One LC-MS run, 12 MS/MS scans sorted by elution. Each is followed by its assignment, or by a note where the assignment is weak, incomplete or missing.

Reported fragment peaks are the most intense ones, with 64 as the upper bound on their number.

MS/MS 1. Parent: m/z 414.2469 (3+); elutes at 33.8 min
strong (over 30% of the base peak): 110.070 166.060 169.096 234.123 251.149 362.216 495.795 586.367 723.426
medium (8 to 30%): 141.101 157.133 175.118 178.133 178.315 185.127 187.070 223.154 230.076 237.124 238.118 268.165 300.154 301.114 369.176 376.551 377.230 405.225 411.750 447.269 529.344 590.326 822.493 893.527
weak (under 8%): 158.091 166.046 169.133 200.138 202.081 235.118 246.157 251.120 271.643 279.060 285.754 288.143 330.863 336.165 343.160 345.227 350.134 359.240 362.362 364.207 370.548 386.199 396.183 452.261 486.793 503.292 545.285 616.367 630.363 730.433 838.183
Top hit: LHPAVHGGILAR
P(correct): 0.99
Error: -0.9 ppm
Matched intensity: 69%
Measured neutral mass: 1239.719 Da
Termini: one end was not made by the enzyme
Order not fixed by the main ion series: G8-I9
Annotation: 110.070 [imm(H)] | 141.101 [internal PA-CO] | 157.133 [internal LA-CO] | 158.091 [y1-NH3] | 169.096 [internal PA] | 175.118 [y1] | 185.127 [internal LA] | 223.154 [a2] | 235.118 [internal HP] | 246.157 [y2] | 251.149 [b2] | 268.165 [internal PAV] | 330.863 [y10^3] | 359.240 [y3] | 362.216 [y7^2] | 376.551 [y11^3] | 405.225 [internal HPAV] | 411.750 [y8^2] | 447.269 [y9^2] | 495.795 [y10^2] | 529.344 [y5] | 586.367 [y6] | 723.426 [y7] | 822.493 [y8] | 893.527 [y9]

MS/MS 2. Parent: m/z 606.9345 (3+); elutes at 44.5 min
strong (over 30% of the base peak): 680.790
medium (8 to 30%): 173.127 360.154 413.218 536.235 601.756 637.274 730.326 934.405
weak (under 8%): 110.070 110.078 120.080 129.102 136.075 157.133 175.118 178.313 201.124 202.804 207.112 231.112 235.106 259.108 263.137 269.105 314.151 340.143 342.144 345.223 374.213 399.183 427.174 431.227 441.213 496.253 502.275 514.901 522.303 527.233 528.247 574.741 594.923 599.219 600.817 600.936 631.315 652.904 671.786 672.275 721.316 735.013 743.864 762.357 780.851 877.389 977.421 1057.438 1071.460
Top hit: [Glu->pyro-Glu]-EFTVSAMHGDMEQAQR
P(correct): 0.70
Measured neutral mass: 1817.782 Da
Annotation: 110.070 [imm(H)] | 120.080 [imm(F)] | 173.127 [internal TV-CO] | 175.118 [y1] | 201.124 [internal TV] | 231.112 [a2] | 259.108 [b2] | 269.105 [internal MH] | 340.143 [internal AMH] | 342.144 [b3-H2O] | 360.154 [b3] | 374.213 [y3] | 427.174 [internal SAMH] | 441.213 [b4-H2O] | 502.275 [y4] | 527.233 [y9-H2O^2] | 528.247 [b5-H2O] | 536.235 [y9^2] | 600.936 [parent-H2O^3] | 601.756 [y10^2] | 631.315 [y5] | 637.274 [y11^2] | 671.786 [y12-H2O^2] | 672.275 [y12-NH3^2] | 680.790 [y12^2] | 721.316 [y13-H2O^2] | 730.326 [y13^2] | 762.357 [y6] | 780.851 [y14^2] | 877.389 [y7] | 934.405 [y8] | 1057.438 [b10] | 1071.460 [y9]

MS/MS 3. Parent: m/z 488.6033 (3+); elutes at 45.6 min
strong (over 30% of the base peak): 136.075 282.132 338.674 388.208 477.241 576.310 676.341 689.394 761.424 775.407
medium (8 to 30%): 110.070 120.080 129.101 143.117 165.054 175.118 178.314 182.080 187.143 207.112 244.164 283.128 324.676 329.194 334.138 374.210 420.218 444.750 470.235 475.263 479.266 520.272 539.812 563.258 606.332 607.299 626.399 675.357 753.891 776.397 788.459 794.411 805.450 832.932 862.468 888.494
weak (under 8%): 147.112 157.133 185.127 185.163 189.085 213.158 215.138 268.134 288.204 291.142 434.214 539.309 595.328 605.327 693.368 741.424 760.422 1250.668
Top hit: QS[Dehydrated]VHEIVLVGGSTR
P(correct): 0.60
Could also be: QSVHE[Dehydrated]IVLVGGSTR (prob. 0.25)
The fragments leave the site open.
Measured neutral mass: 1462.788 Da
Annotation, assuming the first: 110.070 [imm(H)] | 175.118 [y1] | 185.163 [internal IV-CO] | 189.085 [internal ST] | 213.158 [internal IV] | 282.132 [b5^2] | 338.674 [b6^2] | 388.208 [b7^2] | 420.218 [y4] | 434.214 [b4] | 444.750 [b8^2] | 477.241 [y5] | 563.258 [b5] | 576.310 [y6] | 676.341 [b6] | 689.394 [y7] | 775.407 [b7] | 788.459 [y8] | 888.494 [b8]

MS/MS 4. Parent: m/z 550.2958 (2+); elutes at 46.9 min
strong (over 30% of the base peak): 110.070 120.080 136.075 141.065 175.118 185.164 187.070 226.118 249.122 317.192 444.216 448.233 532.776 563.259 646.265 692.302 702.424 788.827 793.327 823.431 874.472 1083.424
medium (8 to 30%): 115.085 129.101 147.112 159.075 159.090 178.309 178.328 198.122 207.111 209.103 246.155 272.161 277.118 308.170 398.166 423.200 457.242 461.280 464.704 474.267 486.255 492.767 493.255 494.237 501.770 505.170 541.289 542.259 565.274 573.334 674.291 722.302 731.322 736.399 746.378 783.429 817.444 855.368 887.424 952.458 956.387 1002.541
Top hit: PQGDAGLTGRK
P(correct): 0.99
Error: -1.0 ppm
Matched intensity: 18%
Measured neutral mass: 1098.577 Da
Termini: one end was not made by the enzyme
Order not fixed by the main ion series: A5-L7, T8-R10
Annotation: 129.101 [y1-H2O] | 147.112 [y1] | 198.122 [a2] | 226.118 [b2] | 398.166 [b4] | 461.280 [y4] | 492.767 [y10-H2O^2] | 493.255 [y10-NH3^2] | 501.770 [y10^2] | 541.289 [parent-H2O^2] | 702.424 [y7] | 817.444 [y8] | 874.472 [y9] | 1002.541 [y10]

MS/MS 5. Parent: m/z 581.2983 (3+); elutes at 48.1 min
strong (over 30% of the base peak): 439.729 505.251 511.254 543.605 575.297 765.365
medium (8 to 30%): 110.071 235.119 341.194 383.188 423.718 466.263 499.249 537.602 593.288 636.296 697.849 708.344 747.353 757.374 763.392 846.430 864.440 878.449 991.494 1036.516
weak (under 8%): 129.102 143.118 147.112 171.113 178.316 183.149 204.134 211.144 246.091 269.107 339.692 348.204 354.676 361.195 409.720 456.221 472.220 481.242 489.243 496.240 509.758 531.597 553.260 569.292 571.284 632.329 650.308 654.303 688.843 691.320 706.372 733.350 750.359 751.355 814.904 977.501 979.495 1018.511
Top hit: LPHMNIGTIGH[Oxidation]VDHGK
P(correct): 0.50
Could also be: LPHMNIGTIGHVDH[Oxidation]GK (prob. 0.05)
The fragments leave the site open.
Measured neutral mass: 1740.873 Da
Annotation, assuming the first: 110.071 [imm(H)] | 129.102 [y1-H2O] | 143.118 [internal IG-CO] | 147.112 [y1] | 171.113 [internal IG] | 183.149 [a2] | 204.134 [y2] | 211.144 [b2] | 235.119 [internal PH] | 246.091 [internal MN] | 269.107 [internal HM] | 341.194 [y3] | 348.204 [b3] | 354.676 [y6^2] | 383.188 [y7^2] | 423.718 [b8-H2O^2] | 439.729 [y8^2] | 456.221 [y4] | 481.242 [y9-H2O^2] | 509.758 [y10-H2O^2] | 511.254 [y14^3] | 543.605 [y15^3] | 593.288 [b5] | 632.329 [y12^2] | 650.308 [internal PHMNIG] | 688.843 [y13-H2O^2] | 691.320 [y6-NH3] | 697.849 [y13^2] | 706.372 [b6] | 708.344 [y6] | 747.353 [y7-H2O] | 757.374 [y14-H2O^2] | 763.392 [b7] | 765.365 [y7] | 814.904 [y15^2] | 846.430 [b8-H2O] | 864.440 [b8] | 878.449 [y8] | 979.495 [y9] | 1018.511 [y10-H2O] | 1036.516 [y10]

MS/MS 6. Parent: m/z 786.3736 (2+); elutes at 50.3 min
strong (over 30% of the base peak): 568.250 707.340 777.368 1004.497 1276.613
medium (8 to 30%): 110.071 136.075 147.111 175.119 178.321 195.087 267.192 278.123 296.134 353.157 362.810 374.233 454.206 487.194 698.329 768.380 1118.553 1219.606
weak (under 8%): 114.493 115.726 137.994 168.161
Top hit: SAHGTNPASAIMAGMR
P(correct): 0.90
Error: -1.1 ppm
Matched intensity: 81%
Measured neutral mass: 1570.733 Da
Termini: one end was not made by the enzyme
Order not fixed by the main ion series: S1-A2, P7-M15
Annotation: 110.071 [imm(H)] | 175.119 [y1] | 195.087 [internal HG] | 278.123 [b3-H2O] | 296.134 [b3] | 353.157 [b4] | 454.206 [b5] | 568.250 [b6] | 698.329 [y14-H2O^2] | 707.340 [y14^2] | 777.368 [parent-H2O^2] | 1004.497 [y10] | 1118.553 [y11] | 1219.606 [y12] | 1276.613 [y13]

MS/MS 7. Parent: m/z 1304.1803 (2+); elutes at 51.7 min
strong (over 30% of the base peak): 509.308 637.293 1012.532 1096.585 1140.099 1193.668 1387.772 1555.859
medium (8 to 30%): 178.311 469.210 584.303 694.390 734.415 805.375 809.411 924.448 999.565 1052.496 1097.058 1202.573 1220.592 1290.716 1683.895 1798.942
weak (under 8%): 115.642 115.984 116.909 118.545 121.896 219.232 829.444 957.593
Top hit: SAVASPAPGAN[Deamidated]GAPAPPPPPPAPGAPPAPK
P(correct): 0.90
Error: -1.2 ppm
Matched intensity: 84%
Measured neutral mass: 2606.346 Da
Order not fixed by the main ion series: S1-A4, P6-A7, P8-A10, G12-A13, P14-A15, P20-A22, P23-A25, P26-K30
Annotation: 509.308 [y5] | 584.303 [b7] | 694.390 [y15^2] | 734.415 [y8] | 809.411 [b10] | 924.448 [b11] | 999.565 [y11] | 1012.532 [y23^2] | 1052.496 [b13] | 1096.585 [y25^2] | 1140.099 [y26^2] | 1193.668 [y13] | 1202.573 [b15-H2O] | 1220.592 [b15] | 1290.716 [y14] | 1387.772 [y15] | 1555.859 [y17] | 1683.895 [y19] | 1798.942 [y20]

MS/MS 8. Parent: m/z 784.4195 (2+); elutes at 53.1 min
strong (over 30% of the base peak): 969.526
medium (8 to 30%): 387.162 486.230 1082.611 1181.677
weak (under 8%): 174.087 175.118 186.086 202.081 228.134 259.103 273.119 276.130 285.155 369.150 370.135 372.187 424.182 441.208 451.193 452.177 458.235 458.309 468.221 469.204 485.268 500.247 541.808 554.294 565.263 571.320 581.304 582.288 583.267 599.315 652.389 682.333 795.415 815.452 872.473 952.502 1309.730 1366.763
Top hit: NSGQVIPGYGHAVLR
P(correct): 0.99
Error: -1.4 ppm
Matched intensity: 93%
Measured neutral mass: 1566.824 Da
Termini: one end was not made by the enzyme
Order not fixed by the main ion series: N1-S2, G10-H11, A12-L14
Annotation: 174.087 [a2] | 175.118 [y1] | 186.086 [internal GQ] | 202.081 [b2] | 228.134 [internal QV] | 259.103 [b3] | 273.119 [internal SGQ] | 285.155 [internal GQV] | 369.150 [b4-H2O] | 370.135 [b4-NH3] | 372.187 [internal SGQV] | 387.162 [b4] | 458.235 [a5] | 458.309 [y4] | 468.221 [b5-H2O] | 469.204 [b5-NH3] | 485.268 [y9^2] | 486.230 [b5] | 541.808 [y10^2] | 571.320 [a6] | 581.304 [b6-H2O] | 582.288 [b6-NH3] | 599.315 [b6] | 652.389 [y6] | 815.452 [y7] | 872.473 [y8] | 952.502 [y9-NH3] | 969.526 [y9] | 1082.611 [y10] | 1181.677 [y11] | 1309.730 [y12] | 1366.763 [y13]

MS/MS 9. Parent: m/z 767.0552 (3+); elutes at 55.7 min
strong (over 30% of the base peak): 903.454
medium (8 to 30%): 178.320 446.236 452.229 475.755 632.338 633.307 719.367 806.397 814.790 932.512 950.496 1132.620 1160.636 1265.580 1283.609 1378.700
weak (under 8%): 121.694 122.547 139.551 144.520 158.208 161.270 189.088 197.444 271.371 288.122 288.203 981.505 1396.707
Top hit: SESLINHLSSQSLPSSSVPSSR
P(correct): 0.90
Error: -0.6 ppm
Matched intensity: 56%
Measured neutral mass: 2298.144 Da
Termini: one end was not made by the enzyme
Order not fixed by the main ion series: S1-S9, S10-S12, S17-V18, P19-R22
Annotation: 189.088 [a2] | 446.236 [y4] | 452.229 [y9^2] | 632.338 [y6] | 633.307 [b12-H2O^2] | 719.367 [y7] | 806.397 [y8] | 903.454 [y9] | 981.505 [b9] | 1283.609 [b12] | 1378.700 [b13-H2O] | 1396.707 [b13]

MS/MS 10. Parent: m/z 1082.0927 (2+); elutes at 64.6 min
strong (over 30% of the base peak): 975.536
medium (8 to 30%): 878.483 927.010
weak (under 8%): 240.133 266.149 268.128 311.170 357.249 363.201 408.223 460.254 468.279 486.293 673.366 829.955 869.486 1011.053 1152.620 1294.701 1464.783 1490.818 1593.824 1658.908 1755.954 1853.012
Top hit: AAAPPPPAPVAAAPAAAVADEPLK
P(correct): 0.90
Error: -1.3 ppm
Matched intensity: 98%
Measured neutral mass: 2162.171 Da
Termini: one end was not made by the enzyme
Order not fixed by the main ion series: P7-A8, P9-V10, A13-D20, P22-K24
Annotation: 240.133 [internal AAP] | 266.149 [internal APP] | 311.170 [b4] | 357.249 [y3] | 363.201 [internal APPP] | 408.223 [b5] | 460.254 [internal PPPPA] | 468.279 [y4-H2O] | 486.293 [y4] | 673.366 [b8] | 829.955 [y18^2] | 869.486 [b10] | 878.483 [y19^2] | 927.010 [y20^2] | 975.536 [y21^2] | 1011.053 [y22^2] | 1152.620 [y12] | 1294.701 [y14] | 1490.818 [y16] | 1658.908 [y18] | 1755.954 [y19] | 1853.012 [y20]

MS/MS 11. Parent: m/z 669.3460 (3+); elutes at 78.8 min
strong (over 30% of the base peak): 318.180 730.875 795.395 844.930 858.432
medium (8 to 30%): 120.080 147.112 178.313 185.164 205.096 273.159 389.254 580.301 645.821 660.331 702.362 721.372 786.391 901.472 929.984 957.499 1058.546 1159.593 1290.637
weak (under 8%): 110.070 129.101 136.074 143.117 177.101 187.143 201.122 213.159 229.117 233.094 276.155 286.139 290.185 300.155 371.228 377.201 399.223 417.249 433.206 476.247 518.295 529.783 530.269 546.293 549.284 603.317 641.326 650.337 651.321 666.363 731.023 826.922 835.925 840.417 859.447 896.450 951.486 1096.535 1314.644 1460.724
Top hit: FGIVEGLMTTVHATTATQ[Deamidated]K
P(correct): 0.99
Error: -1.4 ppm
Matched intensity: 86%
Measured neutral mass: 2005.016 Da
Order not fixed by the main ion series: T15-A16
Annotation: 110.070 [imm(H)] | 120.080 [imm(F)] | 129.101 [y1-H2O] | 147.112 [y1] | 177.101 [a2] | 185.164 [internal IV-CO] | 201.122 [internal TV] | 205.096 [b2] | 213.159 [internal IV] | 229.117 [internal VE] | 233.094 [internal MT] | 276.155 [y2] | 286.139 [internal VEG] | 290.185 [a3] | 300.155 [internal EGL] | 318.180 [b3] | 377.201 [y3] | 389.254 [a4] | 399.223 [internal GIVE] | 417.249 [b4] | 518.295 [a5] | 529.783 [y10^2] | 546.293 [b5] | 549.284 [y5] | 580.301 [y11^2] | 603.317 [b6] | 645.821 [y12^2] | 650.337 [y6] | 702.362 [y13^2] | 721.372 [y7] | 730.875 [y14^2] | 786.391 [y15-H2O^2] | 795.395 [y15^2] | 835.925 [y16-H2O^2] | 840.417 [y8-H2O] | 844.930 [y16^2] | 858.432 [y8] | 901.472 [y17^2] | 929.984 [y18^2] | 957.499 [y9] | 1058.546 [y10] | 1159.593 [y11] | 1290.637 [y12]

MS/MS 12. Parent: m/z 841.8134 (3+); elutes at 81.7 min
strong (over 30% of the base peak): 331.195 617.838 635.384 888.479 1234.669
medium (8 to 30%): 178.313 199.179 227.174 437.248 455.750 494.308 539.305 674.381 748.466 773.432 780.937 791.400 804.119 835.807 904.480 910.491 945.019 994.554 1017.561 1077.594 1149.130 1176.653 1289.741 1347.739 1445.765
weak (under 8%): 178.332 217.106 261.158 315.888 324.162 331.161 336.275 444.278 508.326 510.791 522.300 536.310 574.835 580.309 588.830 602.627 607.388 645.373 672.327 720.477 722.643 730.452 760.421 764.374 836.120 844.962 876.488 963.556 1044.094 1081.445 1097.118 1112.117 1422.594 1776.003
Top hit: LLGH[Oxidation]VVISQGGVLPNIHSELLPSK
P(correct): 0.75
Measured neutral mass: 2522.418 Da
Annotation: 199.179 [a2] | 227.174 [b2] | 324.162 [internal LGH[Oxidation]] | 331.195 [y3] | 437.248 [b4] | 444.278 [y4] | 455.750 [y8^2] | 510.791 [b10^2] | 536.310 [b5] | 539.305 [b11^2] | 588.830 [b12^2] | 607.388 [a6] | 617.838 [y11^2] | 635.384 [b6] | 645.373 [b13^2] | 674.381 [y12^2] | 730.452 [b7-H2O] | 748.466 [b7] | 773.432 [y7] | 780.937 [y15^2] | 804.119 [y23^3] | 835.807 [parent-H2O^3] | 844.962 [y16^2] | 888.479 [y17^2] | 910.491 [y8] | 945.019 [y18^2] | 963.556 [b9] | 994.554 [y19^2] | 1044.094 [y20^2] | 1077.594 [b11] | 1097.118 [b21^2] | 1149.130 [y22^2] | 1176.653 [b12] | 1234.669 [y11] | 1289.741 [b13] | 1347.739 [y12]

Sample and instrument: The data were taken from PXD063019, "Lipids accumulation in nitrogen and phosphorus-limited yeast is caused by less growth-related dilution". Organisms in this study: Yarrowia lipolytica and Rhodotorula toruloides. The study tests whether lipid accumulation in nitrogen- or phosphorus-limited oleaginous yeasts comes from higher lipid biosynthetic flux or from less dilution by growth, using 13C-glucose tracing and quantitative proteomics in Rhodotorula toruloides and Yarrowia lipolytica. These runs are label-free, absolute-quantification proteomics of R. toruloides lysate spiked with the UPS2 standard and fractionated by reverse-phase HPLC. Sample conditions: strain: IFO0880; material: cells; method: label-free data-dependent acquisition, Orbitrap Fusion Lumos. The proteins had been digested by trypsin. Dissociation method: HCD.